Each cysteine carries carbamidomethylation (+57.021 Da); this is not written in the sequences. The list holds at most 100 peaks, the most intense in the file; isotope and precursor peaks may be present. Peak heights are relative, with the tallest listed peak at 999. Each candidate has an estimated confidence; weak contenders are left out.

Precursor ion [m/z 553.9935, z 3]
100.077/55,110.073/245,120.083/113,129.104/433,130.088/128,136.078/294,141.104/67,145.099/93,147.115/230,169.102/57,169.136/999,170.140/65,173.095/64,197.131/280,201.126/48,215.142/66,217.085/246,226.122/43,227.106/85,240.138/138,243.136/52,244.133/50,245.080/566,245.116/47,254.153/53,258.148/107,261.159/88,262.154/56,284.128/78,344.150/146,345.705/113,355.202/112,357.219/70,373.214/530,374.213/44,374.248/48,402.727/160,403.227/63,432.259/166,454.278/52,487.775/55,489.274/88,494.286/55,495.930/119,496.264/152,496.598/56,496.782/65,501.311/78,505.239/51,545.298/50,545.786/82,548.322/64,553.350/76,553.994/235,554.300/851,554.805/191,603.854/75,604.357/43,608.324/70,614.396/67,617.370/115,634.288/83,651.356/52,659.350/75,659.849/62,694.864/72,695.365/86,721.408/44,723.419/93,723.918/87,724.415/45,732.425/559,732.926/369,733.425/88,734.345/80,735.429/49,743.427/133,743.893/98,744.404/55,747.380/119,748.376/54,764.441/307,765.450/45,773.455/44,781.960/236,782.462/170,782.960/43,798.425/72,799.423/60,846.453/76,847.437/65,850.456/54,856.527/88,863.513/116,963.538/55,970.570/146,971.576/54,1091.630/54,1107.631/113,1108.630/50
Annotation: 169.14 a2, 732.43 y13^2+, 373.21 y3, 129.10 y1-18, 732.93 y13^2+ 13C, 197.13 b2, 110.07 immonium H, 781.96 y14^2+, 553.99 precursor^3+, 147.12 y1, 782.46 y14^2+ 13C, 402.73 b8^2+, 970.57 y8, 130.09 y1-17, 345.71 b7^2+, 1107.63 y9, 355.20 b4, 258.15 y2-18, 723.42 y13-18^2+, 733.43 y13^2+ 13C2, 856.53 y7, 723.92 y13-18^2+ 13C, 227.11 internal PE, 501.31 y4, 603.85 y10^2+, 357.22 internal VGTV, 614.40 y5, 215.14 internal IE-28, 170.14 a2 13C, 548.32 precursor-17^3+, 403.23 b8^2+ 13C, 971.58 y8 13C, 254.15 b3, 243.14 internal IE, 1108.63 y9 13C, 201.13 internal TV, 724.42 y13-18^2+ 13C2, 782.96 y14^2+ 13C2, 604.36 y10^2+ 13C
Best match: PVGTVVHNIELKPEK
Conf.: confident
Modified residues: none
Precursor error: +13.9 ppm
Cleavages seen: 12 of 14
Species: Brochothrix thermosphacta

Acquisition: The sample: material: bacterial cells; medium: meat simulation medium; time: exponential growth phase. Protease used: trypsin. Fragmentation was carried out by HCD, with Q Exactive HF-X as the instrument.